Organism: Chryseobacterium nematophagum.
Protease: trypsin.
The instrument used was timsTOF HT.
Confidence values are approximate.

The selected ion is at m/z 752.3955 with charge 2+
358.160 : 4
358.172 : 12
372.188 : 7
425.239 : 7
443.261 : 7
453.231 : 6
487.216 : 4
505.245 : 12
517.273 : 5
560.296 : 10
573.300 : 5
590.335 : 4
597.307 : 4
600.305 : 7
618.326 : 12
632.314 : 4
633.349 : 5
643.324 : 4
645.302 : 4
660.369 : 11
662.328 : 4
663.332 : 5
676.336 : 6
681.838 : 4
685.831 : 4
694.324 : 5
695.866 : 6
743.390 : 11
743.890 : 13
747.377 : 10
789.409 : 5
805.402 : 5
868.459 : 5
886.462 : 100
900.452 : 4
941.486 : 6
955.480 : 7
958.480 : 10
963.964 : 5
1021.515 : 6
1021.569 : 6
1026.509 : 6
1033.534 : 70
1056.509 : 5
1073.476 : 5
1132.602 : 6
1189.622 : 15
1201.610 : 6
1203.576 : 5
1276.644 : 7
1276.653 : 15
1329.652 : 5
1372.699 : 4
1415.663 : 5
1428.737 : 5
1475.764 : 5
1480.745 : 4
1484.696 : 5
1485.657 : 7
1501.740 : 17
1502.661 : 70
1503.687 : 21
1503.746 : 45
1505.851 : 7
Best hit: INSGVFPEVSGLER (prob. 99%)
PTMs: none; Molecular formula: C66H106N18O22; Mass error: +2.4 ppm; Explained intensity: 42%; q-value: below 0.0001; Source protein: TonB-dependent siderophore receptor (D1632_16715, A0A3M7L5T0); Precursor neutral mass: 1502.776 Da
Labelled peaks: y6 660.37; y7 789.41; y8 886.46; y9 1033.53; y9^2 517.27; y10 1132.60; y11 1189.62; y12 1276.65; b4 372.19; b6 618.33; y8-H2O 868.46; y13-H2O 1372.70; a6 590.34; precursor-H2O^2 743.39; internal NSGV 358.17; precursor-H2O^2 M+1 743.89